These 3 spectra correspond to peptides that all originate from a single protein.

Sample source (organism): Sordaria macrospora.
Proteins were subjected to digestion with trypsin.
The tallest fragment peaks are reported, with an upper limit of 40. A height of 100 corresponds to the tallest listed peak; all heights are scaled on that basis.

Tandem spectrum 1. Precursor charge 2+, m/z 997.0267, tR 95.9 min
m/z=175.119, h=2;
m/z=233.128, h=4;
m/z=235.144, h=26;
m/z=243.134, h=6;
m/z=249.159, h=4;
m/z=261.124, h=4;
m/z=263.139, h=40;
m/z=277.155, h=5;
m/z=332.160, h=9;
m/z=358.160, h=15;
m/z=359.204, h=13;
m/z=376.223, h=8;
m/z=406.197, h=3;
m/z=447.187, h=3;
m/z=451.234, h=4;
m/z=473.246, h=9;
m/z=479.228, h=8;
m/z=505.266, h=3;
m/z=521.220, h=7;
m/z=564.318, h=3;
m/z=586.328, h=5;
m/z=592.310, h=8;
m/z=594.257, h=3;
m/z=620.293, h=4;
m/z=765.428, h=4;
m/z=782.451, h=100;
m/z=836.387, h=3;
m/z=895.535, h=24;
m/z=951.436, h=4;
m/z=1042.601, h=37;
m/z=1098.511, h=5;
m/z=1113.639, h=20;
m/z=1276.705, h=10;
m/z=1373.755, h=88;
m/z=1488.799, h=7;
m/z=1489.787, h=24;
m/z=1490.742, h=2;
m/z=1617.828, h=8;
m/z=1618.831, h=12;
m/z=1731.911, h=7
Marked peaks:
175.119	y1 +R
359.204	y3 +PS
473.246	y4 +N
586.328	y5 +L
782.451	y7 +PV
895.535	y8 +I
1042.601	y9 +F
1113.639	y10 +A
1276.705	y11 +Y
1373.755	y12 +P
1488.799	y13 +D
1617.828	y14 +E
263.139	b2 +VY
376.223	b3 +L
505.266	b4 +E
620.293	b5 +D
951.436	b8 +PYA
1098.511	b9 +F
1731.911	b15
765.428	y7-NH3
235.144	a2
233.128	PY-CO internal
243.134	LE internal
249.159	YL-CO internal
261.124	PY internal
277.155	YL internal
332.160	PYA internal
358.160	LED internal
406.197	YLE internal
447.187	DPYA internal
479.228	PYAF internal
521.220	YLED internal
592.310	PYAFI internal
1618.831	y14 isotope
Top hit: VYLEDPYAFIPVLNPSR - near certain

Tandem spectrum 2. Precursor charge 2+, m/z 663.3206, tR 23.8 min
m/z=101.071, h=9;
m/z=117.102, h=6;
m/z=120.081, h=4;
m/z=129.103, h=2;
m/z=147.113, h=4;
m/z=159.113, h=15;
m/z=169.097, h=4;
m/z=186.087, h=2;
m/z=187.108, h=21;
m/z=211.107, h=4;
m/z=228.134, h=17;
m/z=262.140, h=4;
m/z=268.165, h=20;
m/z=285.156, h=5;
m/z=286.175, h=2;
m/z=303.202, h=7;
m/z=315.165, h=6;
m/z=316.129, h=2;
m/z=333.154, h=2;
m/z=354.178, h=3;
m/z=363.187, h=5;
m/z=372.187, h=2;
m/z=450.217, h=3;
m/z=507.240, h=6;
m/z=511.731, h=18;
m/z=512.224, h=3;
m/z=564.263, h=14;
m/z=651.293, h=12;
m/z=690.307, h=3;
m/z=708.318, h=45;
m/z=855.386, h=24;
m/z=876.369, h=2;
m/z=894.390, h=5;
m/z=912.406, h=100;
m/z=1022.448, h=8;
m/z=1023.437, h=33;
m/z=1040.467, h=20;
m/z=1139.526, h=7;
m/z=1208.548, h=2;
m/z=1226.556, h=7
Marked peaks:
147.113	y1 +K
262.140	y2 +D
363.187	y3 +T
450.217	y4 +S
507.240	y5 +G
564.263	y6 +G
651.293	y7 +S
708.318	y8 +G
855.386	y9 +F
912.406	y10 +G
1040.467	y11 +Q
1139.526	y12 +V
1226.556	y13 +S
187.108	b2 +VS
286.175	b3 +V
129.103	y1-H2O
690.307	y8-H2O
894.390	y10-H2O
1022.448	y11-H2O
1023.437	y11-NH3
511.731	y11-H2O++
512.224	y11-NH3++
1208.548	y13-H2O
169.097	b2-H2O
268.165	b3-H2O
159.113	a2
186.087	QG internal
228.134	VQ internal
285.156	VQG internal
315.165	SVQ internal
333.154	QGF internal
372.187	SVQG internal
101.071	Q immonium
120.081	F immonium
Top hit: VSVQGFGSGGSTDK - near certain

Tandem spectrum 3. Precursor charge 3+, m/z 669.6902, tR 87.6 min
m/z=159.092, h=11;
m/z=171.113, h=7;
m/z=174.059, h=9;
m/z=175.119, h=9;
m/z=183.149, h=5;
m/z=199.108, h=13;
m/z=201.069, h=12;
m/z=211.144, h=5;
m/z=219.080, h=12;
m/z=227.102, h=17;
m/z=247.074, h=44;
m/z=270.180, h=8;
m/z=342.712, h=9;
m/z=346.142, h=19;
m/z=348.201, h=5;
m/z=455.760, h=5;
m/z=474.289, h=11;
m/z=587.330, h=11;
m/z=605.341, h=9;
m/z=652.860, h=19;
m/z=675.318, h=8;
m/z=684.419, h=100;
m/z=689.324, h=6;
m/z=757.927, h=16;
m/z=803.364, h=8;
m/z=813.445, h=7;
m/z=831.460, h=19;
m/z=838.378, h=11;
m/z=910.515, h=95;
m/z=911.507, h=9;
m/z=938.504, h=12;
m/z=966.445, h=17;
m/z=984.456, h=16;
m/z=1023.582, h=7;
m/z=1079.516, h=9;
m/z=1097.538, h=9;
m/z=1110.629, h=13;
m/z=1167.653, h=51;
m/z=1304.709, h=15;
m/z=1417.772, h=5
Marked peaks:
175.119	y1 +R
474.289	y3 +WL
684.419	y5 +PL
342.712	y5++
910.515	y7 +PE
455.760	y7++
1023.582	y8 +I
1110.629	y9 +S
1167.653	y10 +G
1304.709	y11 +H
652.860	y11++
1417.772	y12 +L
757.927	y13++ +P
831.460	y14++ +F
938.504	y16++ +DV
247.074	b2 +MD
346.142	b3 +V
984.456	b9
1097.538	b10 +I
966.445	b9-H2O
1079.516	b10-H2O
219.080	a2
183.149	PL-CO internal
199.108	PE-CO internal
211.144	PL internal
227.102	PE internal
348.201	PLH internal
605.341	PLHGSI internal
159.092	W immonium
Top hit: MDVFPLHGSIPEPLWLR - near certain

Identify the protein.
Hypercellular protein HypA (SMACR_06618, A0A8S8ZIF0).

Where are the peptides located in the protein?
VSVQGFGSGGSTDK (331-344), MDVFPLHGSIPEPLWLR (1114-1130), VYLEDPYAFIPVLNPSR (1192-1208).

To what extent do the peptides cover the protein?
3% (48 of 1455 residues).